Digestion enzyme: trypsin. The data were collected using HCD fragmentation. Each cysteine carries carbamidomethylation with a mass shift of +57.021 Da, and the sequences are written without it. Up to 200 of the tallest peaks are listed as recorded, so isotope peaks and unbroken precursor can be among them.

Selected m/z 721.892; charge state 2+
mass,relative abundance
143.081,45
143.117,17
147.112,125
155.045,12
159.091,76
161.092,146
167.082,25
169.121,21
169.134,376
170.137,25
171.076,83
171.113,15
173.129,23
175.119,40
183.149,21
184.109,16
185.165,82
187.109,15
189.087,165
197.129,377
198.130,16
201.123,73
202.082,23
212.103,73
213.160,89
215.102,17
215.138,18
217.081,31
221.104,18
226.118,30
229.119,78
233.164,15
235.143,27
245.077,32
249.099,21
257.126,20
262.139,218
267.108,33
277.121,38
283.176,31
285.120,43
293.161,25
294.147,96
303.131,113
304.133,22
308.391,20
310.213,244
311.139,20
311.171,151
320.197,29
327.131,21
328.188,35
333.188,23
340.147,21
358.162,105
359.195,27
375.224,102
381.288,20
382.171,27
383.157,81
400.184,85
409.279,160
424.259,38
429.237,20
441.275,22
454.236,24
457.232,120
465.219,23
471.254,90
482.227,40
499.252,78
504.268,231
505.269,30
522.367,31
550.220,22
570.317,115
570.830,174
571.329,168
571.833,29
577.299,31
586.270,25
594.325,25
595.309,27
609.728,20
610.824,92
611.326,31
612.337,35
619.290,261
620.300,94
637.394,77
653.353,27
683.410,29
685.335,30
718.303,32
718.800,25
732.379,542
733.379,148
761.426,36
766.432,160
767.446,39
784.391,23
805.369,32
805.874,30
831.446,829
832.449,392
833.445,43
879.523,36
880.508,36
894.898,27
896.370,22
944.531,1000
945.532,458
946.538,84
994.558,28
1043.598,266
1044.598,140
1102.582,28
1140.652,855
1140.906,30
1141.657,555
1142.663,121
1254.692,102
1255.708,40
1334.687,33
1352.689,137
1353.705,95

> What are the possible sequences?
1) TSNPVIVLDEIDK (99%)

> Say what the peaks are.
147.11 -> y1 | 161.09 -> a2 | 169.13 -> internal PV-CO | 170.14 -> internal PV-CO isotope | 171.08 -> b2-H2O | 184.11 -> internal NP-CO | 185.17 -> internal VI-CO | 189.09 -> b2 | 197.13 -> internal PV | 198.13 -> internal PV isotope | 201.12 -> internal LD-CO | 202.08 -> internal SN | 212.10 -> internal NP | 213.16 -> internal VI | 217.08 -> internal DE-CO | 229.12 -> internal LD | 245.08 -> internal DE | 262.14 -> y2 | 285.12 -> b3-H2O | 303.13 -> b3 | 304.13 -> b3 isotope | 310.21 -> internal PVI | 311.17 -> internal NPV | 328.19 -> internal VLD | 358.16 -> internal LDE | 375.22 -> y3 | 382.17 -> b4-H2O | 383.16 -> b4-NH3 | 400.18 -> b4 | 409.28 -> internal PVIV | 424.26 -> internal NPVI | 441.28 -> internal IVLD | 457.23 -> internal VLDE | 471.25 -> a5 | 482.23 -> b5-NH3 | 499.25 -> b5 | 504.27 -> y4 | 505.27 -> y4 isotope | 522.37 -> internal PVIVL | 570.83 -> y10++ | 571.33 -> y10++ isotope | 571.83 -> y10++ 2nd isotope | 594.33 -> b6-H2O | 595.31 -> b6-NH3 | 612.34 -> b6 | 619.29 -> y5 | 637.39 -> internal PVIVLD | 732.38 -> y6 | 733.38 -> y6 isotope | 831.45 -> y7 | 832.45 -> y7 isotope | 833.45 -> y7 2nd isotope | 944.53 -> y8 | 945.53 -> y8 isotope | 946.54 -> y8 2nd isotope | 1043.60 -> y9 | 1044.60 -> y9 isotope | 1140.65 -> y10 | 1141.66 -> y10 isotope | 1142.66 -> y10 2nd isotope | 1254.69 -> y11

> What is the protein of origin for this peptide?
Lon protease 2 (lon2, Q6MGP8, Bdellovibrio bacteriovorus), residues 420 to 432.

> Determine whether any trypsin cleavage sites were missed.
No missed sites.

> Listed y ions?
y1, y2, y3, y4, y5, y6, y7, y8, y9, y10 and y11.

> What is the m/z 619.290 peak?
For m/z 619.290, the assignment is y5: the last 5 residues (DEIDK), charge 1+.